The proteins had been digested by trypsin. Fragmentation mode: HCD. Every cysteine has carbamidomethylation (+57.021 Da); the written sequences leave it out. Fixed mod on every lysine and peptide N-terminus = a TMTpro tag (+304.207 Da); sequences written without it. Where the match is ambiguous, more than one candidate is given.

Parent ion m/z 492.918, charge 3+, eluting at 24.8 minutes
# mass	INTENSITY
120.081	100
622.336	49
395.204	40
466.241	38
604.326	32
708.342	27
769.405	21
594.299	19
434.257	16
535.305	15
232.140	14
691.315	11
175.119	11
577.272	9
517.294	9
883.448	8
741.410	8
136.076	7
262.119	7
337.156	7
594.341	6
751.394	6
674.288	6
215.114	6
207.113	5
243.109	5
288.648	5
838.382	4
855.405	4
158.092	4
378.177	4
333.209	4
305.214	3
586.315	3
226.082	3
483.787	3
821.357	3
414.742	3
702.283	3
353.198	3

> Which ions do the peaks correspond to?
  175.119 y1
  232.140 y2
  395.204 y3
  466.241 y4
  594.299 y5
  708.342 y6
  855.405 y7
  434.257 b1
  535.305 b2
  622.336 b3
  769.405 b4
  883.448 b5
  158.092 y1-NH3
  215.114 y2-NH3
  378.177 y3-NH3
  577.272 y5-NH3
  691.315 y6-NH3
  838.382 y7-NH3
  517.294 b2-H2O
  604.326 b3-H2O
  751.394 b4-H2O
  594.341 a3
  741.410 a4
  243.109 internal-NQ
  262.119 internal-FN
  120.081 immonium F
  136.076 immonium Y
  305.214 tag ion

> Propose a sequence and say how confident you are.
ETSFNQAYGR
Assignment confidence: 99%
Could also be: none found